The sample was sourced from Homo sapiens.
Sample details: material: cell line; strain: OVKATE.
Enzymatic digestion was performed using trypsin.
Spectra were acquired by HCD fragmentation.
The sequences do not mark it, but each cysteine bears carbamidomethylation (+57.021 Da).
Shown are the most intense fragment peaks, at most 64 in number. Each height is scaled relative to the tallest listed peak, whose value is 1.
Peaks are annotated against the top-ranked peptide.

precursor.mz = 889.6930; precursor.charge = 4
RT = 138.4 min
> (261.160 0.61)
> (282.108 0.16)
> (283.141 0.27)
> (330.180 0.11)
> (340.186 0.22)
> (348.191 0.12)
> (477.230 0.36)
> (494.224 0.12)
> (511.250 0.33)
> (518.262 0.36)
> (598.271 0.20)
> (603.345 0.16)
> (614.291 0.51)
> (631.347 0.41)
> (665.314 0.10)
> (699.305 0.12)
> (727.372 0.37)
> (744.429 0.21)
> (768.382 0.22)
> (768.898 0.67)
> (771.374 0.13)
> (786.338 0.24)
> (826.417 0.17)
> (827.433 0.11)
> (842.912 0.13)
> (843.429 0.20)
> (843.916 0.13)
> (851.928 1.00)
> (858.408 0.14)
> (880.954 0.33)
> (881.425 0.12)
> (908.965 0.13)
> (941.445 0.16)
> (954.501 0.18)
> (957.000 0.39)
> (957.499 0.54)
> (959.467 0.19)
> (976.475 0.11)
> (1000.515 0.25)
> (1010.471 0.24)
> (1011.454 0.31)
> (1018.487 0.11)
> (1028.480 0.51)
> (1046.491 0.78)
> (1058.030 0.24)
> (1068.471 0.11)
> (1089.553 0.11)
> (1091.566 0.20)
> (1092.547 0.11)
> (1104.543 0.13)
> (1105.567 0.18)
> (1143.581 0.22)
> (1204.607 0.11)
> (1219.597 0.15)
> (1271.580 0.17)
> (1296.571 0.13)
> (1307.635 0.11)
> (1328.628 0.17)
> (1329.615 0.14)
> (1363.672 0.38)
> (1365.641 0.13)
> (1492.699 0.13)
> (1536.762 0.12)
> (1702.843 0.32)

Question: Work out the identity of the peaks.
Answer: 477.23 [y4], 614.29 [y5], 727.37 [y6], 954.50 [y8], 1091.57 [y9], 1219.60 [y11], 1363.67 [y13], 1492.70 [y14], 1702.84 [y16], 851.93 [y16^2], 957.00 [y18^2], 1000.52 [y19^2], 1058.03 [y20^2], 261.16 [b2], 348.19 [b3], 771.37 [b7], 858.41 [b8], 959.47 [b9], 1046.49 [b10], 1271.58 [b12], 1328.63 [b13], 1365.64 [b27^2], 842.91 [y16-H2O^2], 843.43 [y16-NH3^2], 1105.57 [y21-H2O^2], 330.18 [b3-H2O], 941.45 [b9-H2O], 1028.48 [b10-H2O], 283.14 [int PQG], 340.19 [int PLE], 511.25 [int PQGLD], 957.50 [y18^2 13C]

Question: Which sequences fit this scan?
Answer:
1. FLSAQSHSTSPQGLDSPLPLEGSGAHQVLHNESK (prob. 0.99)

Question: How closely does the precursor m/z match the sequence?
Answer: The calculated value is m/z 889.6920, and the resulting error is +1.1 ppm.

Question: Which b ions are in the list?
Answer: b2, b3, b7, b8, b9, b10, b12, b13 and b27.

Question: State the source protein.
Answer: Protein FAM83H (FAM83H, Q6ZRV2), residues 835 to 868.

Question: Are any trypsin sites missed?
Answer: No site was missed.